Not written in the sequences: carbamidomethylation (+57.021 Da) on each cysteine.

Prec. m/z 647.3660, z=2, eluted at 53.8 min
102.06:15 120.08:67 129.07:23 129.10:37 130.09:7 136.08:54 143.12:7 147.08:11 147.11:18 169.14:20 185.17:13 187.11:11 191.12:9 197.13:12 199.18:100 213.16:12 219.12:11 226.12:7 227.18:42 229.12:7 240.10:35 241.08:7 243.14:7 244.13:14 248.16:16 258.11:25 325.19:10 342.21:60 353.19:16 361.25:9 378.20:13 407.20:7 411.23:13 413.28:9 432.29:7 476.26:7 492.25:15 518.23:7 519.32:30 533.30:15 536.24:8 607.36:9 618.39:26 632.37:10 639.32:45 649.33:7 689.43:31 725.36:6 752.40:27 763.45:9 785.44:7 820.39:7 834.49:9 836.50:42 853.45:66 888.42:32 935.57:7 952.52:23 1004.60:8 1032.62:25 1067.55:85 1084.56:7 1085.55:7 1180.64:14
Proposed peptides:
- ILDVTIFNSGSK (confidence 99%)
Modified residues: none
Explained intensity: 47%
Backbone bonds with an ion: 9 of 11
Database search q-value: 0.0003
Order taken from the database: S9-S11
Peak identities:
120.08,F immonium
129.10,y1-H2O
130.09,y1-NH3
147.11,y1
199.18,a2
227.18,b2
229.12,internal-LD
342.21,b3
378.20,y4
492.25,y5
639.32,y6
752.40,y7
853.45,y8
952.52,y9
1067.55,y10
1180.64,y11

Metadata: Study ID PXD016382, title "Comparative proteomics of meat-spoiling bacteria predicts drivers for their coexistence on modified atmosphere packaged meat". Enzyme: trypsin. Fragmentation by HCD; spectra measured on Q Exactive HF-X.